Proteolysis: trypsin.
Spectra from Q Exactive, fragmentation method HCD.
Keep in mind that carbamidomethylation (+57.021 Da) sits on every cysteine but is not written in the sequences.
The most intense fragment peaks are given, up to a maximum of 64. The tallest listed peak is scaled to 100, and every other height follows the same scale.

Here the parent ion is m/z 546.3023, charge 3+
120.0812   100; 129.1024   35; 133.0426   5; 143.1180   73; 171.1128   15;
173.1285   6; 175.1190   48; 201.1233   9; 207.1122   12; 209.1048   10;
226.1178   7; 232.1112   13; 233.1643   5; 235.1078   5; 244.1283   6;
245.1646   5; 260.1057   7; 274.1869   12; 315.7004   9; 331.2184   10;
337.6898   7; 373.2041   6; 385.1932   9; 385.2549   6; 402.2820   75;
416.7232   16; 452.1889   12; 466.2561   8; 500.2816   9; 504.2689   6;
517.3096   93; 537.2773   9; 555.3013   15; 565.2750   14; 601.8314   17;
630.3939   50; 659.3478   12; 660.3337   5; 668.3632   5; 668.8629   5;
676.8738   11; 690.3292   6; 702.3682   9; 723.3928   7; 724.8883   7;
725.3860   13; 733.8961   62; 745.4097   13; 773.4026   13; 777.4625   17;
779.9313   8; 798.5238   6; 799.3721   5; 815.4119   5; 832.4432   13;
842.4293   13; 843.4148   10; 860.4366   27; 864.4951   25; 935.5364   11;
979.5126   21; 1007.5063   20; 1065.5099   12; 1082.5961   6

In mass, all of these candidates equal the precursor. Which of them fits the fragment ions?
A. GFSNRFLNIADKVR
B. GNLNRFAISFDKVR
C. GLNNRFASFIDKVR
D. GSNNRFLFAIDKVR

Answer: C
Matched b and y ions stand at 4 for A, 11 for B, 18 for C and 7 for D.

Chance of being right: 0.99
Assigned peaks: [(175.1190, "y1+"), (274.1869, "y2+"), (402.2820, "y3+"), (517.3096, "y4+"), (630.3939, "y5+"), (315.7004, "y5++"), (777.4625, "y6+"), (864.4951, "y7+"), (935.5364, "y8+"), (1082.5961, "y9+"), (676.8738, "y11++"), (733.8961, "y12++"), (171.1128, "b2+"), (555.3013, "b5+"), (702.3682, "b6+"), (773.4026, "b7+"), (860.4366, "b8+"), (1007.5063, "b9+"), (385.2549, "y3-NH3+"), (500.2816, "y4-NH3+"), (668.3632, "y11-NH3++"), (724.8883, "y12-H2O++"), (725.3860, "y12-NH3++"), (842.4293, "b8-H2O+"), (843.4148, "b8-NH3+"), (143.1180, "a2+"), (745.4097, "a7+"), (832.4432, "a8+"), (979.5126, "a9+"), (207.1122, "SF-CO internal"), (235.1078, "SF internal"), (244.1283, "DK internal"), (385.1932, "NNR internal"), (120.0812, "immonium F"), (668.8629, "y11-NH3++ iso1")]